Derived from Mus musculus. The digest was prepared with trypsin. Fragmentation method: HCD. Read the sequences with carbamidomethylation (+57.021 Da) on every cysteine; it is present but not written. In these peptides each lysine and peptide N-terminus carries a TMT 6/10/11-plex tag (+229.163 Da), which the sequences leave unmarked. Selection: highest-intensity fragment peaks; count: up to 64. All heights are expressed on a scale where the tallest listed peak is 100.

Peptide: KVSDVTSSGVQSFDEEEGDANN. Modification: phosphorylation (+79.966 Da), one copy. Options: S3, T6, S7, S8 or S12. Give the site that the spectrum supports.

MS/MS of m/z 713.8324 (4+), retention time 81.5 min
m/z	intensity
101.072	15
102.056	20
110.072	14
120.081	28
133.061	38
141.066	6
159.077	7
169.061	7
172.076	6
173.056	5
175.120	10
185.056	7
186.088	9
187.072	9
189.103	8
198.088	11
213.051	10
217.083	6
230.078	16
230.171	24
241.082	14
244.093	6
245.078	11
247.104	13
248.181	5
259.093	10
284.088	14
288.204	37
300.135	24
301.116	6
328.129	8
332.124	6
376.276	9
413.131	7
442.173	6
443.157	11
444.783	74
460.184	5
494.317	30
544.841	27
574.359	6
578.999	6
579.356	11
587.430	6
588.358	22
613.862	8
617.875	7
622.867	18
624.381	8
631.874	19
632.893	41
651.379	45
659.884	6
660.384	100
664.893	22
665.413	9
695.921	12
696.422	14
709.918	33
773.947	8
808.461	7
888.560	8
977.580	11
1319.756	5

b8++ at 631.874, b9++ at 660.384 and b10++ at 709.918 can be explained by S12 but not by S8. Take b7++ at 588.358, b9++ at 660.384 and b10++ at 709.918: this evidence fits S12 and not S7. Modification at S12 explains b6++ at 544.841, b9++ at 660.384 and b10++ at 709.918; modification at T6 does not. S12 is the site: KVSDVTSSGVQS[Phospho]FDEEEGDANN.

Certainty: confident
Explained peaks: 101.072 Imm-Q, 102.056 Imm-E, 120.081 Imm-F, 133.061 y1, 159.077 internal EG-CO, 169.061 internal EG-H2O, 173.056 internal GD, 186.088 internal AN, 187.072 internal EG, 217.083 internal DE-CO, 230.078 y2-NH3, 230.171 tag ion, 241.082 internal EE-H2O, 244.093 internal GDA, 245.078 internal DE, 247.104 y2, 259.093 internal EE, 301.116 y3-NH3, 444.783 b4++, 494.317 b5++, 544.841 b6++, 579.356 b7-H2O++, 587.430 b1, 588.358 b7++, 622.867 b8-H2O++, 631.874 b8++, 651.379 b9-H2O++, 660.384 b9++, 709.918 b10++, 773.947 b11++, 808.461 b12-H3PO4++, 888.560 b4, 1319.756 b9